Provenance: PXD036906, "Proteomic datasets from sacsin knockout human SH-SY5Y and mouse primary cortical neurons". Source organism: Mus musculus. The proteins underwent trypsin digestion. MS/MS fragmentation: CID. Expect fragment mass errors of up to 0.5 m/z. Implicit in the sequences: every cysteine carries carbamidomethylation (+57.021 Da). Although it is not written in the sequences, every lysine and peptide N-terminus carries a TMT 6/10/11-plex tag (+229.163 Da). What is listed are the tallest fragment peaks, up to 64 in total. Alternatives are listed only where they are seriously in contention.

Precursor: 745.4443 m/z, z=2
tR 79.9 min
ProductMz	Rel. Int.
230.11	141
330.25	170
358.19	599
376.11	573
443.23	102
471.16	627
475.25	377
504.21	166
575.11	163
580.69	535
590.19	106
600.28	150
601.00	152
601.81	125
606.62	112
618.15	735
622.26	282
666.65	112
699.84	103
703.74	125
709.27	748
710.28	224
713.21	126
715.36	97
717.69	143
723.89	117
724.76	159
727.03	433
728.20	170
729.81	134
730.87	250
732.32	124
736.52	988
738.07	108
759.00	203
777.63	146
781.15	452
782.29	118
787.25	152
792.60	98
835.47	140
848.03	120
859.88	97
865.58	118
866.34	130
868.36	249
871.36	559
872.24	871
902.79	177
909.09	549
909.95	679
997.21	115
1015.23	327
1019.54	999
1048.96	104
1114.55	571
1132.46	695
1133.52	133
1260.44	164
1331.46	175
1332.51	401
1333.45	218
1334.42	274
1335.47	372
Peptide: QLFYSFVK (0.99)
Modifications: only the fixed ones; Molecular formula: C68[13C]8H114N12[15N]2O16; Backbone bonds with an ion: 7 of 7; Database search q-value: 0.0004; Order not shown by the fragments: none
Annotated peaks:
- y1 +K, 376.11
- y2 +V, 475.25
- y3 +F, 622.26
- y4 +S, 709.27
- y5 +Y, 872.24
- y6 +F, 1019.54
- y7 +L, 1132.46
- b2 +QL, 471.16
- b3 +F, 618.15
- b4 +Y, 781.15
- b5 +S, 868.36
- b6 +F, 1015.23
- b7 +V, 1114.55
- b3-H2O, 600.28
- a1, 330.25
- a2, 443.23
- a3, 590.19
- b1 or y1-H2O, 358.19
- p-H2O++, 736.52
- y4 isotope, 710.28
- b4 isotope, 782.29
- y7 isotope, 1133.52